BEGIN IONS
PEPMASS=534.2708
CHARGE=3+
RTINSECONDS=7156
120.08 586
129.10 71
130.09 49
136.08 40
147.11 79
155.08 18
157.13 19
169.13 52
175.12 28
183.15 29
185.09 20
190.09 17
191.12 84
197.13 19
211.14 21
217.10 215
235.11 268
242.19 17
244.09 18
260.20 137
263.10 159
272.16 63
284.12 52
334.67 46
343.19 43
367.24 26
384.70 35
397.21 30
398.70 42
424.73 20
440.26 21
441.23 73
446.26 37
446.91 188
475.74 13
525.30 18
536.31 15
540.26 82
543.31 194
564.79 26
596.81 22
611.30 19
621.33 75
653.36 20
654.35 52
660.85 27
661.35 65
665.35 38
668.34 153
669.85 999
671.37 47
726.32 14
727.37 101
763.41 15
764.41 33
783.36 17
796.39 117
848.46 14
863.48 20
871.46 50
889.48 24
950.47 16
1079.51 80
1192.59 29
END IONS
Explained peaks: 147.11 y1 +K | 260.20 y2 +L | 446.26 y4 +GE | 543.31 y5 +P | 272.16 y5(2+) | 671.37 y6 +Q | 564.79 y10(2+) | 621.33 y11(2+) +L | 669.85 y12(2+) +P | 446.91 y12(3+) | 727.37 y13(2+) +D | 263.10 b2 +FD | 129.10 y1-18 | 130.09 y1-17 | 242.19 y2-18 | 525.30 y5-18 | 653.36 y6-18 | 654.35 y6-17 | 384.70 y7-18(2+) | 660.85 y12-18(2+) | 661.35 y12-17(2+) | 235.11 a2 | 155.08 int PG | 183.15 int PL-28 | 211.14 int PL | 244.09 int DQ | 284.12 int PGE | 367.24 int PLR | 397.21 int PGEL | 668.34 int PLREGD | 120.08 immonium F
Sequence: FDPLREGDQPGELK
Confidence: confident
Modified residues: none; Molecular formula: C70H109N19O24; Calculated monoisotopic mass: 1599.7893 Da; Mass error: +0.8 ppm; Intensity explained: 73%; Backbone bonds with an ion: 9 of 13; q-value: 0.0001; Order not fixed by the main ion series: R5-D8, G11-E12

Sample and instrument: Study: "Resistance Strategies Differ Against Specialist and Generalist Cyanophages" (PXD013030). Sample details: organism: Synechococcus; treatment: cyanophage infection. Peptides were generated by digestion with trypsin. These are HCD spectra acquired on Q Exactive.